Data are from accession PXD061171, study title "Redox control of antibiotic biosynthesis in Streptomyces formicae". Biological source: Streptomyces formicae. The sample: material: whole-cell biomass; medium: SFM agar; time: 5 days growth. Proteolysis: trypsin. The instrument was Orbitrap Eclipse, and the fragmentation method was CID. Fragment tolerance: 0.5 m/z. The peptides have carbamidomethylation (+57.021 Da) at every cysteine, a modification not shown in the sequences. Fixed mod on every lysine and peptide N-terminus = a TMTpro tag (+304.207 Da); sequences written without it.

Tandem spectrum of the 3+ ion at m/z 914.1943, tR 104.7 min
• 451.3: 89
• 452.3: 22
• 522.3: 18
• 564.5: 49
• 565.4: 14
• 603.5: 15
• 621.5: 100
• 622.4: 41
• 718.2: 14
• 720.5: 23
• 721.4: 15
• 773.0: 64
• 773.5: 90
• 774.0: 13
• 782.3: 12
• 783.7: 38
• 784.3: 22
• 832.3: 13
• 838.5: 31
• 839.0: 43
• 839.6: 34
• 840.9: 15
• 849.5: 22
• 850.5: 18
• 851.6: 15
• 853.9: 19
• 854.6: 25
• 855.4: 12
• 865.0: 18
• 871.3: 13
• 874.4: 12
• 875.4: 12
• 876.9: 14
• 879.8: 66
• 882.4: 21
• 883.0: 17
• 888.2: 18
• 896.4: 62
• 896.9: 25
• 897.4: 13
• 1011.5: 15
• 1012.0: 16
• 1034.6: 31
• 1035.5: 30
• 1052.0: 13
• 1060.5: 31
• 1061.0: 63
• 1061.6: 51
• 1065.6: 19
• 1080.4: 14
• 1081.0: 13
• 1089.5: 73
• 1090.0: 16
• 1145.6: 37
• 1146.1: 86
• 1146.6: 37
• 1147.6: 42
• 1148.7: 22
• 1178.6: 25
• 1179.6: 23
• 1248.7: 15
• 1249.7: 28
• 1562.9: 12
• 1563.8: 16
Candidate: M(ox)LGDIAILTGGTVISEEVGLK, 0.99
Calculated monoisotopic mass: 2739.5589 Da
Precursor mass error: +0.8 ppm
Intensity explained: 41%
Precursor neutral mass: 2739.561 Da
Peptide ends: one end was not made by the enzyme
Order not shown by the fragments: M1-I7, G10-V13, S15-E16
Identified fragments: 451.3: y1, 564.5: y2, 603.5: y3-H2O, 621.5: y3, 720.5: y4, 773.0: b13-H2O 2+, 782.3: b13 2+, 838.5: b14 2+, 849.5: y5, 853.9: y14 2+, 1034.6: b7, 1061.0: b18 2+, 1065.6: y7, 1089.5: b19 2+, 1145.6: b20 2+ or y20 2+, 1147.6: b8, 1148.7: b8 iso1, 1178.6: y8, 1179.6: y8 iso1, 1248.7: b9, 1562.9: b13